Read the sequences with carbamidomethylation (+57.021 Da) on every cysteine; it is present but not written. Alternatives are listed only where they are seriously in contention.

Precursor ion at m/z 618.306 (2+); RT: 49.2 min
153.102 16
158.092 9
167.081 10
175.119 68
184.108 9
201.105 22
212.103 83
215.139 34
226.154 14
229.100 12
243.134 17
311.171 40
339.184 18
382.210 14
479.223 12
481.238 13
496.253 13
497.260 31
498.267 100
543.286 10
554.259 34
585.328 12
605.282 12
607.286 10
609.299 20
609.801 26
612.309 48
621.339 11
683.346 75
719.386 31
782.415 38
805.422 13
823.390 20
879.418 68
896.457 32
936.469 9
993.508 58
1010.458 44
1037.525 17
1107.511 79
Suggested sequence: KPMCGTCLIR
Estimated confidence: near certain
PTMs: only the fixed ones
Formula: C50H90N16O14S3
Monoisotopic mass: 1234.5985 Da
Cleavages seen: 5 of 9
Source protein: Endonuclease III (nth, Q5LMI2)
Protein positions: 195-204
Protein's organism: Ruegeria pomeroyi
Precursor neutral mass: 1234.597 Da
Order not fixed by the main ion series: G5-I9
Ion assignments: 158.092 is y1-NH3; 175.119 is y1; 226.154 is b2; 339.184 is b3-H2O; 554.259 is y9 2+; 609.299 is p-H2O 2+; 609.801 is p-H2O 2+ isotope; 719.386 is y6; 879.418 is y7; 1010.458 is y8; 1107.511 is y9
Likely interfering peptide: LEPNVANPPER (2+, m/z 618.32): 243.134 is b2; 498.267 is y4; 612.309 is y5; 683.346 is y6; 782.415 is y7; 896.457 is y8; 993.508 is y9

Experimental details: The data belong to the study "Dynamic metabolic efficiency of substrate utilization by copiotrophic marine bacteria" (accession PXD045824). Species in the dataset: Alteromonas macleodii and Ruegeria pomeroyi DSS-3. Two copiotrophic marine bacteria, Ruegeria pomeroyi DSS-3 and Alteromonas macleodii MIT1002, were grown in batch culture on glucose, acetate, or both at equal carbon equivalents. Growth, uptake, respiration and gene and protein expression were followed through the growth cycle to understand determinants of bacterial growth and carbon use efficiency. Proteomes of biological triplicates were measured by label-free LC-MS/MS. Recorded for this sample: strain: DSS-3; material: cells; medium: glucose + acetate. Digestion of the proteins employed trypsin. Tandem mass spectra were obtained on Orbitrap Fusion.